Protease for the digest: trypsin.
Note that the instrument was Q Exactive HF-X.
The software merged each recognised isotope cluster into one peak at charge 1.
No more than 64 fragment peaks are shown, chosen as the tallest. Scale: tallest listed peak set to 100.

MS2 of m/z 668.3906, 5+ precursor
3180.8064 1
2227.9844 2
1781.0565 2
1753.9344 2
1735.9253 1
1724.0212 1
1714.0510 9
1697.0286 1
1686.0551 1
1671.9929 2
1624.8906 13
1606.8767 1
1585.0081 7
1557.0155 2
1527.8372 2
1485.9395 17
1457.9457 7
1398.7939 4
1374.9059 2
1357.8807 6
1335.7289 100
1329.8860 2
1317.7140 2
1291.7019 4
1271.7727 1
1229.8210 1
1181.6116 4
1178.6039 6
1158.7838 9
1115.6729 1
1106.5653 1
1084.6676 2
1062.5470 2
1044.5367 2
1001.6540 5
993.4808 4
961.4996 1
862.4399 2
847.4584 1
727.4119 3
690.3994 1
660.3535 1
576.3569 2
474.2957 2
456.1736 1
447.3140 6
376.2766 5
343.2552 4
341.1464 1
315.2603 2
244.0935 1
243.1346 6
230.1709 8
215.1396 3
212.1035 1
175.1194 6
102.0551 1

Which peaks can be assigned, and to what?
y1 +R at 175.1194; y7 at 727.4119; y8 +K[TMT6plex] at 1084.6676; y11 +GQE at 1398.7939; y12 +E at 1527.8372; y13 +P at 1624.8906; y14 +E at 1753.9344; b4 at 1158.7838; b5 +A at 1229.8210; b6 +Q at 1357.8807; b7 +Q at 1485.9395; b8 +V at 1585.0081; b9 +E at 1714.0510; y13-H2O at 1606.8767; y14-H2O at 1735.9253; y20-H2O++ at 1317.7140; b9-NH3 at 1697.0286; a6 at 1329.8860; a7 at 1457.9457; a8 at 1557.0155; a9 at 1686.0551; imm(E) at 102.0551; cleaved tag at 230.1709

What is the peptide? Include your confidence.
[TMT6plex]-K[TMT6plex]VK[TMT6plex]DAQQVEPEGQEK[TMT6plex]PSPATVR
ID confidence: very strong